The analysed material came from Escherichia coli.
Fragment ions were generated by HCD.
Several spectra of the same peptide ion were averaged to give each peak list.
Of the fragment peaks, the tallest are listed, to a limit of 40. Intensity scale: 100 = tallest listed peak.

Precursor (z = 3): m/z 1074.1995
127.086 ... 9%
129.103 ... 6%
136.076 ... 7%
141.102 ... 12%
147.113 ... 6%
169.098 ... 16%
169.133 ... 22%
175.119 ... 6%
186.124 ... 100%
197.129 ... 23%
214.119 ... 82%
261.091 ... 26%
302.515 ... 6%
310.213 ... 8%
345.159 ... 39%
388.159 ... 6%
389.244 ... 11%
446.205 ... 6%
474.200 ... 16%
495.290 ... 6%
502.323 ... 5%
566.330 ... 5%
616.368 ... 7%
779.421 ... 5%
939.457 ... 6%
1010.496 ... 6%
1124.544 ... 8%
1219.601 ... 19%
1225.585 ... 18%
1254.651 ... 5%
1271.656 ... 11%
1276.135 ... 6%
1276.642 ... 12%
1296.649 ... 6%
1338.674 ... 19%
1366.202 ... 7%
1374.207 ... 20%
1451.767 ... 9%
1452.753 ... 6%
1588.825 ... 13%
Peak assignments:
y1-H2O: 129.10
Imm-Y: 136.08
y1: 147.11
int(PV-CO): 169.13
a2: 186.12
int(PV): 197.13
b2: 214.12
int(ME): 261.09
int(PVI): 310.21
b3: 345.16
y3: 389.24
a4: 446.21
b4: 474.20
int(PVIGQ): 495.29
y4: 502.32
int(PVIGQA): 566.33
y5: 616.37
y6: 779.42
y7: 939.46
y8: 1010.50
y9: 1124.54
y21(2+): 1219.60
y10: 1225.59
y22(2+): 1276.14
y22(2+) isotope: 1276.64
y11: 1338.67
y24(2+): 1374.21
y12: 1451.77
y12 isotope: 1452.75
y13: 1588.83
Ranking:
1. NVMEPVIGQAMFESVHILTNAC[Carbamidomethyl]YNLLEK	99%
Mods: carbamidomethylation on C22 | Chemical formula: C142H226N36O43S3 | Theoretical neutral mass: 3219.5767 Da | Intensity explained: 86% | Cleavages seen: 17 of 27 | Protein match: Aspartate ammonia-lyase (aspA, P0AC38) | Protein's organism: Escherichia coli